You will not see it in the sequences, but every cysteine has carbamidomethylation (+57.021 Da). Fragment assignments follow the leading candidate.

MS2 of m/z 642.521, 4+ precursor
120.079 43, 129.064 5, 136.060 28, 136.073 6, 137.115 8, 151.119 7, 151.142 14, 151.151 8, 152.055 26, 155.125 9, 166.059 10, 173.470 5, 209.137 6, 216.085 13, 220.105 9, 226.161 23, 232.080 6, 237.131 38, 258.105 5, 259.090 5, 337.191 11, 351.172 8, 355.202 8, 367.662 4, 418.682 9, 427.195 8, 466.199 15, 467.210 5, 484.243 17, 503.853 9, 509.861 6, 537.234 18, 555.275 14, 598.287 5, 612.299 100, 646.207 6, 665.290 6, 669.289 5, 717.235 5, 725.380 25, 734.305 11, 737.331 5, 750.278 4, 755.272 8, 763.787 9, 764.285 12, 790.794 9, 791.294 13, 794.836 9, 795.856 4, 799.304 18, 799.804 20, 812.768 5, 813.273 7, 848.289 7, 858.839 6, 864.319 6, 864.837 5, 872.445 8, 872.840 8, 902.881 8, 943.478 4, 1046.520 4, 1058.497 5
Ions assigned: 120.079 -> imm(F) | 129.064 -> int GA | 136.073 -> imm(Y) | 137.115 -> y1-H2O | 155.125 -> y1 | 209.137 -> a2 | 226.161 -> y2 | 237.131 -> b2 | 258.105 -> int GAE | 259.090 -> int EE | 337.191 -> y3-H2O | 351.172 -> b3 | 355.202 -> y3 | 367.662 -> b7-H3PO4(2+) | 466.199 -> b4 | 467.210 -> y4-NH3 | 484.243 -> y4 | 537.234 -> b5 | 555.275 -> y5 | 598.287 -> y11(2+) | 612.299 -> y6 | 665.290 -> b6 | 725.380 -> y7 | 734.305 -> b7-H3PO4 | 737.331 -> y13(2+) | 755.272 -> b12(2+) | 763.787 -> b13-H3PO4(2+) | 764.285 -> b13-H3PO4(2+) M+1 | 794.836 -> y14(2+) | 799.304 -> b14-H3PO4(2+) | 799.804 -> b14-H3PO4(2+) M+1 | 812.768 -> b13(2+) | 813.273 -> b13(2+) M+1 | 848.289 -> b14(2+) | 872.445 -> y8 | 872.840 -> b15-H3PO4(2+) | 902.881 -> y16-H3PO4(2+) | 943.478 -> y9 | 1058.497 -> y10
What it could be:
1) VHNDAQS[+79.9663]FDYDHDAFLGAEEAK[+8.0142], probability 99%
Formula: C102[13C]6H152N27[15N]2O42P
Calculated monoisotopic mass: 2566.0529 Da
Protein: Calumenin (CALU, O43852)
Location: 38-59
Taxon: Homo sapiens
Order not shown by the fragments: V1-H2, S7-F8, Y10-D11

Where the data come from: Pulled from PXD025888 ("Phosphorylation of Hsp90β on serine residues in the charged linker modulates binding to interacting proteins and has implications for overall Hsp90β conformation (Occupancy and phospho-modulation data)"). The origin of the sample is Homo sapiens. The instrument in this experiment was Orbitrap Fusion.